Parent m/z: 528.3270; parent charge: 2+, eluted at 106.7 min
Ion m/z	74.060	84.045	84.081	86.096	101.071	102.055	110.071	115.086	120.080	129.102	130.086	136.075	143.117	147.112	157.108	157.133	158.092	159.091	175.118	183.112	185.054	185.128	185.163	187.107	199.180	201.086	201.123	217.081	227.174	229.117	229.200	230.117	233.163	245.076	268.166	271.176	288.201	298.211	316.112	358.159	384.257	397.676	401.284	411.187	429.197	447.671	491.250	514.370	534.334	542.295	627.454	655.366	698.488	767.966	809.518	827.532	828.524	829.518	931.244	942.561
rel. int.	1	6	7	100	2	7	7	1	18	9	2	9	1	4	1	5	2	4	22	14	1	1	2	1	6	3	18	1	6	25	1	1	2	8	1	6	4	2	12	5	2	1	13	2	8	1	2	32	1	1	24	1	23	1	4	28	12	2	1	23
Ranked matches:
#1 LDEAILLLR [high]
Calculated monoisotopic mass: 1054.6386 Da; Error: +0.8 ppm; Bonds covered: 8 of 8; From protein: Pentatricopeptide repeat-containing protein (MEDL_7014, A0A8S3QDA2); Position in protein: 219-227; Taxon: Mytilus edulis; Measured neutral mass: 1054.639 Da; Residues whose order the peaks leave open: none
Interpreted peaks: 86.096 -> immonium L/I, 514.370 -> y4, 827.532 -> y7, 229.117 -> b2, 627.454 -> y5, 942.561 -> y8, 698.488 -> y6, 175.118 -> y1, 201.123 -> a2, 401.284 -> y3, 316.112 -> int(DEA), 429.197 -> b4, 245.076 -> int(DE), 102.055 -> immonium E, 271.176 -> y2-NH3, 227.174 -> int(IL), 84.045 -> immonium E-H2O, 199.180 -> int(IL-CO), 157.133 -> int(AI-CO), 358.159 -> b3, 288.201 -> y2, 809.518 -> y7-H2O, 201.086 -> int(EA), 298.211 -> int(AIL), 384.257 -> y3-NH3, 411.187 -> b4-H2O, 158.092 -> y1-NH3, 217.081 -> int(DE-CO), 185.128 -> int(AI), 157.108 -> y1-H2O, 655.366 -> b6

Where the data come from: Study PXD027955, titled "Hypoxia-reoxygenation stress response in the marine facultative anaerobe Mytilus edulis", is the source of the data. Origin (species): Mytilus edulis. Sample conditions: material: digestive gland mitochondria; extract: phosphoprotein enrichment; treatment: normoxic control. Proteins were proteolysed with trypsin. Spectrometer: Q Exactive.